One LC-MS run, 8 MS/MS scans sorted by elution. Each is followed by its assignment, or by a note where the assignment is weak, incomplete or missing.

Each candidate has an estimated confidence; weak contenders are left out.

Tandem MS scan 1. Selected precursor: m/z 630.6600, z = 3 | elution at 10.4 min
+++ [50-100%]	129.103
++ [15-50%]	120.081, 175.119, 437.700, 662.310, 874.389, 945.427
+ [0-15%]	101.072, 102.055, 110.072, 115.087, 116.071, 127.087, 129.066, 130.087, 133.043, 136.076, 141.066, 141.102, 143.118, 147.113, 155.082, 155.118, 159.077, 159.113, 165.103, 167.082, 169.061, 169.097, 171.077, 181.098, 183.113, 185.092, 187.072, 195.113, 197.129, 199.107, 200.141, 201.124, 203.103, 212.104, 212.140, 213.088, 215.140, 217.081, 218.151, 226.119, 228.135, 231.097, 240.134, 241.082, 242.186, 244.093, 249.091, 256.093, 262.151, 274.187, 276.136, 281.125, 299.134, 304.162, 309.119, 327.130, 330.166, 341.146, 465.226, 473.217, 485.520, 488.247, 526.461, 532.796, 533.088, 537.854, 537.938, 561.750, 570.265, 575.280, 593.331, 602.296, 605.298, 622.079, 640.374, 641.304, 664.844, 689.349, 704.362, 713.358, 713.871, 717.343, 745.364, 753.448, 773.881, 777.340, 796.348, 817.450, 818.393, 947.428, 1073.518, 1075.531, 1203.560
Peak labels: 175.119 (y1+ +R), 262.151 (y2+ +S), 488.247 (y4+ +PE), 575.280 (y5+ +S), 662.310 (y6+ +S), 777.340 (y7+ +D), 874.389 (y8+ +P), 437.700 (y8++), 945.427 (y9+ +A), 473.217 (y9++), 1073.518 (y10+ +K), 276.136 (b2+ +KM[Oxidation]), 605.298 (b5+ +TEV), 704.362 (b6+ +V), 817.450 (b7+ +L), 212.140 (b2-CH4SO+), 753.448 (b7-CH4SO+), 330.166 (int. TEV), 102.055 (imm. E)
Proposed sequence: KM[Oxidation]TEVVLKAPDSSPESR, 99%

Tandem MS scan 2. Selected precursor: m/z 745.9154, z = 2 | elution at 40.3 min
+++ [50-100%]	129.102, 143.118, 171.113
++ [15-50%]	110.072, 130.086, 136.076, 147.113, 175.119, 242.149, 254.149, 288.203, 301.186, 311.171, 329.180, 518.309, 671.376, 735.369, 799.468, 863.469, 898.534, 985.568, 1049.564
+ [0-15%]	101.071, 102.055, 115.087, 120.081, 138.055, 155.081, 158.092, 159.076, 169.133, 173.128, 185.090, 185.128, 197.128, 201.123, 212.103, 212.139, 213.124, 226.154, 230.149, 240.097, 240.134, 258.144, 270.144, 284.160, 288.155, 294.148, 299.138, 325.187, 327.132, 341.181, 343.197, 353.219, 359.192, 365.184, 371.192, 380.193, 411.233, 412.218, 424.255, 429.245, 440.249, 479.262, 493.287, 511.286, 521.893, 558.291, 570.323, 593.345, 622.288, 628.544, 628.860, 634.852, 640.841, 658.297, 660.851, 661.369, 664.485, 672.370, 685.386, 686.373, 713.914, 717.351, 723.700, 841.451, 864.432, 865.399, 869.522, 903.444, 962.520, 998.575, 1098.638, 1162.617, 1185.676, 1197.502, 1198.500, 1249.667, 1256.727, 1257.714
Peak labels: 147.113 (y1+ +K), 294.148 (y2+ +M[Oxidation]), 365.184 (y3+ +A), 622.288 (y5+ +EQ), 735.369 (y6+ +L), 863.469 (y7+ +K), 1049.564 (y9+ +SV), 1249.667 (y11+ +SL), 171.113 (b2+ +AV), 242.149 (b3+ +A), 329.180 (b4+ +S), 998.575 (b10+), 129.102 (y1-H2O+), 130.086 (y1-NH3+), 230.149 (y2-CH4SO+), 429.245 (y4-CH4SO+), 558.291 (y5-CH4SO+), 671.376 (y6-CH4SO+), 717.351 (y6-H2O+), 799.468 (y7-CH4SO+), 898.534 (y8-CH4SO+), 985.568 (y9-CH4SO+), 1185.676 (y11-CH4SO+), 311.171 (b4-H2O+), 424.255 (b5-H2O+), 511.286 (b6-H2O+), 143.118 (a2+), 301.186 (a4+), 713.914 (prec-CH4SO++), 240.134 (int. VAS-H2O), 258.144 (int. VAS), 270.144 (int. SLS-H2O), 288.155 (int. SLS), 359.192 (int. ASLS), 371.192 (int. LEQ), 101.071 (imm. Q), 102.055 (imm. E)
Proposed sequence: AVASLSVKLEQAM[Oxidation]K, 99%

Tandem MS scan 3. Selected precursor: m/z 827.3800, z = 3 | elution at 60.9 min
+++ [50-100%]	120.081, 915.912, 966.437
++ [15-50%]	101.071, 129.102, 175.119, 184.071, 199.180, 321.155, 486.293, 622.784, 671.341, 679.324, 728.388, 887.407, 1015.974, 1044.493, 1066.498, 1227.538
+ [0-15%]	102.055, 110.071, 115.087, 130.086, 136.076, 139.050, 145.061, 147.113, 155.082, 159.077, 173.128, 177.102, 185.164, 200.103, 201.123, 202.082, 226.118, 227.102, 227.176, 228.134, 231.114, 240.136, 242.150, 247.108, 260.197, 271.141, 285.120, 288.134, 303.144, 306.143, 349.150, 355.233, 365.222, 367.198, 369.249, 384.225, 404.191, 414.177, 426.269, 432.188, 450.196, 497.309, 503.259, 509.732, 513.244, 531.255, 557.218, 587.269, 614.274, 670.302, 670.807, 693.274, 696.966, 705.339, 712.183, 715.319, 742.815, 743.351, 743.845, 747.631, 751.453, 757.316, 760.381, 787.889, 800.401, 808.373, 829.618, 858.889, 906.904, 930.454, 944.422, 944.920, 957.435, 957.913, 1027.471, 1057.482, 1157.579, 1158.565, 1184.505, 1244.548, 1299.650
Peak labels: 175.119 (y1+ +R), 760.381 (y9+), 509.732 (y11++ +EE), 1244.548 (y13+ +PE), 622.784 (y13++), 679.324 (y14++ +L), 743.845 (y15++ +E), 808.373 (y16++ +E), 858.889 (y17++ +T), 887.407 (y18++ +G), 915.912 (y19++ +G), 966.437 (y20++ +T), 1015.974 (y21++ +V), 1066.498 (y22++ +T), 145.061 (b2+ +GS), 202.082 (b3+ +G), 349.150 (b4+ +F), 450.196 (b5+ +T), 743.351 (y9-NH3+), 1227.538 (y13-NH3+), 614.274 (y13-NH3++), 670.807 (y14-NH3++), 906.904 (y19-H2O++), 957.435 (y20-H2O++), 957.913 (y20-NH3++), 1057.482 (y22-H2O++), 184.071 (b3-H2O+), 432.188 (b5-H2O+), 531.255 (b6-H2O+), 321.155 (a4+), 159.077 (int. TG), 173.128 (int. TV-CO), 201.123 (int. TV), 227.102 (int. PE), 288.134 (int. GFT-H2O), 306.143 (int. GFT), 102.055 (imm. E), 120.081 (imm. F)
Proposed sequence: GSGFTVTGGTEELPEEEGGGGSGGRR, 99%
Likely co-fragmented peptide: IIQAAINSDGGQPEIK (2+), giving 147.113 (y1+), 227.176 (b2+), 260.197 (y2+), 355.233 (b3+), 426.269 (b4+), 486.293 (y4+), 497.309 (b5+), 728.388 (y7+), 930.454 (y9+), 1044.493 (y10+), 1157.579 (y11+), 1299.650 (y13+)

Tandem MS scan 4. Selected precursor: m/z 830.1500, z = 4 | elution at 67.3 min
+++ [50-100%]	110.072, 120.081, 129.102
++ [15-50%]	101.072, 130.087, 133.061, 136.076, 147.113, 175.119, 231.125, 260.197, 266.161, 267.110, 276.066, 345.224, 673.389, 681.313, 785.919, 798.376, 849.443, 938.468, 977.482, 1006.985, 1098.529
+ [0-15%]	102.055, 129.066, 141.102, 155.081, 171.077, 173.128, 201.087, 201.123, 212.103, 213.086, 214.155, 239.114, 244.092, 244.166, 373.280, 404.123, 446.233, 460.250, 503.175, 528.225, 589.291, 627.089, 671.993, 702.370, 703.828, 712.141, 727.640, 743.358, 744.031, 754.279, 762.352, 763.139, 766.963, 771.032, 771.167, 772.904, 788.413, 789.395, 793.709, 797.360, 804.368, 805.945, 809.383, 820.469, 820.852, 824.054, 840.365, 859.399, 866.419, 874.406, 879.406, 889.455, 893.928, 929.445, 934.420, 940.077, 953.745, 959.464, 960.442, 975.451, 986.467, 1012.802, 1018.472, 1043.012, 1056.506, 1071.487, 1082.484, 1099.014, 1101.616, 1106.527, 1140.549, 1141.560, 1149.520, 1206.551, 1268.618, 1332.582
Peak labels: 147.113 (y1+ +K), 260.197 (y2+ +I), 373.280 (y3+ +L), 673.389 (y6+ +GQD), 788.413 (y7+ +N[Deamidated]), 889.455 (y8+ +T), 874.406 (y15++), 938.468 (y16++ +K), 1006.985 (y17++ +H), 266.161 (b2+ +KH), 1206.551 (b10+), 129.102 (y1-H2O+), 130.087 (y1-NH3+), 929.445 (y16-H2O++), 1098.529 (y19-NH3++), 1106.527 (prec+++), 101.072 (imm. Q), 102.055 (imm. E), 110.072 (imm. H), 120.081 (imm. F)
Proposed sequence: KHEAFETDFTVHKDRVNDVC[Carbamidomethyl]TN[Deamidated]GQDLIK, 90%

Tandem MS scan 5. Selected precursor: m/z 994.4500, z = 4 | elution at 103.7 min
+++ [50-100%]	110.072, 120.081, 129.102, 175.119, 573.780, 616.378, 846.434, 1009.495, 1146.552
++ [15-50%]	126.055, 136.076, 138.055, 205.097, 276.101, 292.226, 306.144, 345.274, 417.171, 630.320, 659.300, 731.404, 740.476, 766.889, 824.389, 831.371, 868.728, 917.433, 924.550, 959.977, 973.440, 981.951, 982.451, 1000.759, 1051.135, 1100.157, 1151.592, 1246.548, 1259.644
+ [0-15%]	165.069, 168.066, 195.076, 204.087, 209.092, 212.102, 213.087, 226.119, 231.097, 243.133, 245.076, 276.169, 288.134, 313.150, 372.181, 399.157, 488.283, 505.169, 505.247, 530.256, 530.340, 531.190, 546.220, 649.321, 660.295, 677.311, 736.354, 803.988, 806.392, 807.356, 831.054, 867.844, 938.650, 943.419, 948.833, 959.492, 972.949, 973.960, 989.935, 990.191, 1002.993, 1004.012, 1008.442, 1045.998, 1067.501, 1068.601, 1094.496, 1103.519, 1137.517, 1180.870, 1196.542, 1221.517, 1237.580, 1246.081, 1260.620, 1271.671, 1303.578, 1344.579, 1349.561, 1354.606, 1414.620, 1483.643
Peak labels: 175.119 (y1+ +R), 488.283 (y4+ +AIE), 616.378 (y5+ +K), 731.404 (y6+ +D), 846.434 (y7+ +D), 1009.495 (y8+ +Y), 505.247 (y8++), 1146.552 (y9+ +H), 573.780 (y9++), 1259.644 (y10+ +I), 630.320 (y10++), 766.889 (y13++ +SSV), 917.433 (y16++ +GED), 981.951 (y17++ +E), 1045.998 (y18++ +K), 1246.081 (y23++), 831.054 (y23+++), 1303.578 (y24++ +D), 1137.517 (y31+++), 205.097 (b2+ +FG), 306.144 (b3+ +T), 677.311 (b6+ +EEL), 824.389 (b7+ +F), 1067.501 (b9+ +KD), 1196.542 (b10+ +E), 1483.643 (b13+ +ATD), 1221.517 (b23++), 1414.620 (b27++), 943.419 (b27+++), 972.949 (y17-H2O++), 973.440 (y17-NH3++), 1094.496 (y19-NH3++), 288.134 (b3-H2O+), 417.171 (b4-H2O+), 546.220 (b5-H2O+), 659.300 (b6-H2O+), 1349.561 (b26-NH3++), 649.321 (a6+), 989.935 (prec-NH3++++), 213.087 (int. TE-H2O), 231.097 (int. TE), 243.133 (int. EL), 245.076 (int. DE), 276.169 (int. FK), 110.072 (imm. H), 120.081 (imm. F), 136.076 (imm. Y), 982.451 (y17++ M+1), 990.191 (prec-NH3++++ M+1)
Proposed sequence: FGTEELFKDEATDGGGDNKEGEDSSVIHYDDKAIER with an M+1 precursor, 55%; else FGTEELFKDEATDGGGDN[Deamidated]KEGEDSSVIHYDDKAIER, 35%

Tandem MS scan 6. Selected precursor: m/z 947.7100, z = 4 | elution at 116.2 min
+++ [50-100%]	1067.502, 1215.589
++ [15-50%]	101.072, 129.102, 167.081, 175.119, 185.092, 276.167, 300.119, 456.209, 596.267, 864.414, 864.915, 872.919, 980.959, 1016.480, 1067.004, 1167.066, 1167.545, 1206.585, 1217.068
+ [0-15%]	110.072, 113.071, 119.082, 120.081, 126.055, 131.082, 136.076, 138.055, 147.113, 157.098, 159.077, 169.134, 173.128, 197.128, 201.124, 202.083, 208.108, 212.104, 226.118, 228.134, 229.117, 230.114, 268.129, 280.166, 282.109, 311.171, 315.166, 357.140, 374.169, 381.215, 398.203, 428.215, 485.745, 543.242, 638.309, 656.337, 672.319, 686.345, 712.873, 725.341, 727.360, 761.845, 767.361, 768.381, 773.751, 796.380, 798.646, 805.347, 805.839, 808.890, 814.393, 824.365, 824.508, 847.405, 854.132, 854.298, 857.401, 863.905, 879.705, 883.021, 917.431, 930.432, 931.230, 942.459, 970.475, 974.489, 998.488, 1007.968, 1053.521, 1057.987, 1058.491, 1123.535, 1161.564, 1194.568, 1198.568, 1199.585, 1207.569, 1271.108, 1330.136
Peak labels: 175.119 (y1+ +R), 276.167 (y2+ +T), 808.890 (y12++), 872.919 (y13++ +Q), 930.432 (y14++ +D), 980.959 (y15++ +T), 1016.480 (y16++ +A), 1067.004 (y17++ +T), 1123.535 (y18++ +L), 1167.066 (y19++ +S), 1215.589 (y20++ +P), 1330.136 (y22++ +TQ), 159.077 (b2+ +GT), 814.393 (b9+), 672.319 (y10-NH3++), 863.905 (y13-H2O++), 864.414 (y13-NH3++), 1007.968 (y16-NH3++), 1057.987 (y17-H2O++), 1058.491 (y17-NH3++), 1206.585 (y20-H2O++), 1271.108 (y21-NH3++), 596.267 (b7-H2O+), 796.380 (b9-H2O+), 131.082 (a2+), 228.134 (a3+), 129.102 (int. GV-CO), 157.098 (int. GV), 167.081 (int. PS-H2O), 173.128 (int. SL-CO), 185.092 (int. PS), 201.124 (int. SL), 202.083 (int. SN), 212.104 (int. TQ-H2O), 226.118 (int. QP), 230.114 (int. TQ), 282.109 (int. PSD-H2O), 300.119 (int. PSD), 315.166 (int. LSN), 357.140 (int. PSDG), 456.209 (int. PSDGV), 543.242 (int. PSDGVS), 101.072 (imm. Q), 110.072 (imm. H), 136.076 (imm. Y), 864.915 (y13-NH3++ M+1), 1067.502 (y17++ M+1)
Proposed sequence: GTPSDGVSLSNLTQPSLTATDQQQQEEHYRIETR with an M+1 precursor, 85%

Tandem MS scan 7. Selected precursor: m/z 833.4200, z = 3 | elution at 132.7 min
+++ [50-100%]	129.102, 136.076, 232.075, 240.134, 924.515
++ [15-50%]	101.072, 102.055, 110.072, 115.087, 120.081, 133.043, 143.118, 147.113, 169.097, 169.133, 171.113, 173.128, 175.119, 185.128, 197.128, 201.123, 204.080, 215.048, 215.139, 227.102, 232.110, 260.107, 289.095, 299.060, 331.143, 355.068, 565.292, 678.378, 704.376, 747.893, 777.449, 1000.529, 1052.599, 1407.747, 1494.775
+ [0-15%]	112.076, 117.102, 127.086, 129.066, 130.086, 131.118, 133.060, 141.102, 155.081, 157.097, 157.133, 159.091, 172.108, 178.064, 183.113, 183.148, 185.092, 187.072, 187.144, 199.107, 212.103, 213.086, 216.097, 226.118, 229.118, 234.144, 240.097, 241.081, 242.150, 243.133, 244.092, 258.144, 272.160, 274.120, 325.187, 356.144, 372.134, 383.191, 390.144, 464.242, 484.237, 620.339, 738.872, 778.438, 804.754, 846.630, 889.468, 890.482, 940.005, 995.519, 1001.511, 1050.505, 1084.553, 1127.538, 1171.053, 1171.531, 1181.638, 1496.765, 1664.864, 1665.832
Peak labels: 175.119 (y1+ +R), 464.242 (y4+ +TTS), 565.292 (y5+ +T), 678.378 (y6+ +I), 777.449 (y7+ +V), 924.515 (y8+ +F), 1052.599 (y9+ +K), 1181.638 (y10+ +E), 1407.747 (y12+ +PE), 704.376 (y12++), 1494.775 (y13+ +S), 747.893 (y13++), 1664.864 (y15+ +GI), 940.005 (y17++ +TL), 232.075 (b2+ +AC[Carbamidomethyl]), 331.143 (b3+ +V), 995.519 (y18-NH3++), 204.080 (a2+), 240.134 (int. GIS-H2O), 258.144 (int. GIS), 272.160 (int. TLG), 356.144 (int. PEE), 372.134 (int. C[Carbamidomethyl]QT-H2O), 390.144 (int. C[Carbamidomethyl]QT), 484.237 (int. PEEK), 101.072 (imm. Q), 102.055 (imm. E), 120.081 (imm. F), 133.043 (imm. C(cam))
Proposed sequence: AC[Carbamidomethyl]VC[Carbamidomethyl]QTLGISPEEKFVITTTSR with an M+1 precursor, 90%

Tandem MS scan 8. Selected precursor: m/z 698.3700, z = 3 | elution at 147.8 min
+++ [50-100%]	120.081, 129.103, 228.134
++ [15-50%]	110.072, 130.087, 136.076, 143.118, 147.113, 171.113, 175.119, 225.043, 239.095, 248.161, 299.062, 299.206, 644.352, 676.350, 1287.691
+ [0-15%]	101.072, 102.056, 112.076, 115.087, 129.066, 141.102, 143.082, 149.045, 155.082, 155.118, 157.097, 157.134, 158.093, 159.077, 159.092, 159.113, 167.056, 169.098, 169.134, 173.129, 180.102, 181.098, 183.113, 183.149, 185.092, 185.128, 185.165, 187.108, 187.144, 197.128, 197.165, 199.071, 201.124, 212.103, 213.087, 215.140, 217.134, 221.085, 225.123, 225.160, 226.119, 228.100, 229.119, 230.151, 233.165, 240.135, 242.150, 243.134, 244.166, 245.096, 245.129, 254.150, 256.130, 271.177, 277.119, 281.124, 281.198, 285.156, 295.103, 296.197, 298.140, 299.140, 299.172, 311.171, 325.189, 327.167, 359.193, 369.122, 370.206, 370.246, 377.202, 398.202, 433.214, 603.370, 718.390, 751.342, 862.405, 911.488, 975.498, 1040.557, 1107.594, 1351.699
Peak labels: 147.113 (y1+ +K), 248.161 (y2+ +T), 377.202 (y3+ +E), 603.370 (y5+ +LI), 718.390 (y6+ +D), 1107.594 (y9+ +NFK), 1351.699 (y11+ +PM[Oxidation]), 676.350 (y11++), 171.113 (b2+ +GI), 228.134 (b3+ +G), 129.103 (y1-H2O+), 130.087 (y1-NH3+), 230.151 (y2-H2O+), 359.193 (y3-H2O+), 180.102 (y3-H2O++), 1287.691 (y11-CH4SO+), 644.352 (y11-CH4SO++), 143.118 (a2+), 242.150 (int. VAA), 299.172 (int. GVAA), 102.056 (imm. E), 120.081 (imm. F)
Proposed sequence: GIGVAASSVPM[Oxidation]NFKDLIETK, 90%

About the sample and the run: Origin (species): Homo sapiens. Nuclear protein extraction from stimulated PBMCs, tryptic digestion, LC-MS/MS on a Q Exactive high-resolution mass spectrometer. Sample details: material: peripheral blood mononuclear cells; treatment: inflammatory stimulation; extract: nuclear proteins; method: Q Exactive LC-MS/MS. The digestion used trypsin. These are HCD spectra.